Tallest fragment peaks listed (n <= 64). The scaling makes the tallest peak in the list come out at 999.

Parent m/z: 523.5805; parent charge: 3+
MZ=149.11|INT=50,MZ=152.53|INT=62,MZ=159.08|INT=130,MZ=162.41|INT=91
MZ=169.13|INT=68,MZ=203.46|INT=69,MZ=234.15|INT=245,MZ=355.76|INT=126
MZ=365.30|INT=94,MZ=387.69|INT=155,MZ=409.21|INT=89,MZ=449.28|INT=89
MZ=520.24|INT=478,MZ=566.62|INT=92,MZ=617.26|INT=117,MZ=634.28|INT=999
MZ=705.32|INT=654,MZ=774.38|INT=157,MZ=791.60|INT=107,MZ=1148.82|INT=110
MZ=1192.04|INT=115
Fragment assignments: 634.28 [b6] | 705.32 [b7 +A] | 617.26 [b6-17] | 159.08 [int. SA]
First choice: TISANM[Oxidation]APDEFTQK (confidence 60%)
Neutral mass: 1567.720 Da

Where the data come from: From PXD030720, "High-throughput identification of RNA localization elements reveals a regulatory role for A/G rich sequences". This sample is of Mus musculus origin. Digestion: trypsin. MS used: Q Exactive HF. Fragments with a clear isotope pattern were recalculated as singly charged ions.